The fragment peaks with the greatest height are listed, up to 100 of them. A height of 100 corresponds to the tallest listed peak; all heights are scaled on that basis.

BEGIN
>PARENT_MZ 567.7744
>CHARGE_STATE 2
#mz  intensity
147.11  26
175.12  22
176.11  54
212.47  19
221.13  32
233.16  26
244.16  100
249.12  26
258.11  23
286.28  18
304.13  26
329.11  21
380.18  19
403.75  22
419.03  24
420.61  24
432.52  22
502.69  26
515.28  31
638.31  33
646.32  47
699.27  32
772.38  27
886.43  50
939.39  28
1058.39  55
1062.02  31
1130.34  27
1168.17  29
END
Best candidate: FTNQEAAEPK - 99%
PTMs: none; Molecular formula: C49H75N13O18; Calculated monoisotopic mass: 1133.5353 Da; Mass error: -0.9 ppm; Explained intensity: 32%; Protein match: Leucine-rich repeat flightless-interacting protein 1 (LRRFIP1, Q32MZ4); Location: 476-485; Precursor neutral mass: 1133.534 Da; Peptide ends: one end was not made by the enzyme; Residues whose order the peaks leave open: F1-T2, Q4-E5, A6-E8
Assignments:
147.11 y1
221.13 a2
244.16 y2
249.12 b2
515.28 y5
772.38 y7
886.43 y8

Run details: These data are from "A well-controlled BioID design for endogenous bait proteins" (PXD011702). The sample originates from Homo sapiens. Conditions of this sample: strain: HCT116; material: cells; treatment: doxorubicin and biotin; dose: doxorubicin 1 µM; biotin 50 µM; time: 24 h; medium: McCoy's 5A with dialyzed FBS; extract: streptavidin enrichment of biotinylated proteins. The proteins underwent trypsin digestion. The instrument used was Q Exactive. Fragments with a clear isotope pattern were recalculated as singly charged ions.